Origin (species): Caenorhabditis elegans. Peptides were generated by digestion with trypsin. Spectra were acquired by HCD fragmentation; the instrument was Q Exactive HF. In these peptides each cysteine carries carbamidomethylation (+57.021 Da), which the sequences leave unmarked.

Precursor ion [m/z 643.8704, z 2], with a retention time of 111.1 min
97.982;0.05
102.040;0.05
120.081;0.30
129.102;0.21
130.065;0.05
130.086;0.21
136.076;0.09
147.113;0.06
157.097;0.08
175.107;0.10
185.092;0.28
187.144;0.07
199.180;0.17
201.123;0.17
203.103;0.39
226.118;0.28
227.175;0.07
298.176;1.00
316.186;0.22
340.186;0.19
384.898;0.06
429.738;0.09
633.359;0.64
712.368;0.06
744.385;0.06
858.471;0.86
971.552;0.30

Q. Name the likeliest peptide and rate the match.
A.
#1 TTILPQPELFK - 0.99

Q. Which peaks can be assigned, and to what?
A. imm(F) at 120.081 | y1-H2O at 129.102 | y1-NH3 at 130.086 | y1 at 147.113 | a2 at 175.107 | b2-H2O at 185.092 | internal IL-CO at 199.180 | b2 at 203.103 | internal PQ at 226.118 | internal IL at 227.175 | b3-H2O at 298.176 | b3 at 316.186 | internal PEL at 340.186 | y7++ at 429.738 | y5 at 633.359 | internal PQPELF at 712.368 | y6-NH3 at 744.385 | y7 at 858.471 | y8 at 971.552